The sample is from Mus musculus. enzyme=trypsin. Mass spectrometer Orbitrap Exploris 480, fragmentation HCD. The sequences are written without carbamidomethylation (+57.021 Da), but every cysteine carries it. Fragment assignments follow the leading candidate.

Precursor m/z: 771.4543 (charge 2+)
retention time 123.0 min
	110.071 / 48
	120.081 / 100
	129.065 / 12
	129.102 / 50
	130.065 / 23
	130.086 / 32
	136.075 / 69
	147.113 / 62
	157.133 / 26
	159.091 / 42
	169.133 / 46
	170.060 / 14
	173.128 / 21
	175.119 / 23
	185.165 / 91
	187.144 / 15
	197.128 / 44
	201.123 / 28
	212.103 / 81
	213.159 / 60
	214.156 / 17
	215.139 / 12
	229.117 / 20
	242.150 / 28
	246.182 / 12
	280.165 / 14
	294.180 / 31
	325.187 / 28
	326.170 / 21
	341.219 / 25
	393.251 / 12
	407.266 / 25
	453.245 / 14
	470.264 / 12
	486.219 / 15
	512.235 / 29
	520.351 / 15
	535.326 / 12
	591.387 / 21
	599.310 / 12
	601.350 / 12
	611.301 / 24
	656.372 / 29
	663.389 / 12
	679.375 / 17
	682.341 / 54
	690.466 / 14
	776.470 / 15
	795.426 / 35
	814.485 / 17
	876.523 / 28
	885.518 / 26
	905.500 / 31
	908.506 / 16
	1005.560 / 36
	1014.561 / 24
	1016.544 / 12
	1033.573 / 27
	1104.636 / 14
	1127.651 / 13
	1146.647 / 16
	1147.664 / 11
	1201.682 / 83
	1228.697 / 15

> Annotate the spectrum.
{"y1": 147.113, "y2": 294.180, "y3": 407.266, "y4": 520.351, "y5": 591.387, "y6": 690.466, "y8": 876.523, "y9": 1005.560, "y10": 1104.636, "y11": 1201.682, "y11++": 601.350, "b2": 213.159, "b3": 341.219, "y1-H2O": 129.102, "y1-NH3": 130.086, "y12-H2O++": 656.372, "a2": 185.165, "int QPV": 325.187, "int PVE": 326.170, "int PVEGE": 512.235, "int PVEGEV": 611.301, "imm(F)": 120.081}

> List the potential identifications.
VLQPVEGEVAILFK
How sure: strong

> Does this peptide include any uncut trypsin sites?
No missed cleavages.

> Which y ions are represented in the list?
y1, y2, y3, y4, y5, y6, y8, y9, y10 and y11.

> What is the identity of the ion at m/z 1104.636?
You are looking at y10 at m/z 1104.636, which corresponds to the last 10 residues (VEGEVAILFK), charge 1+.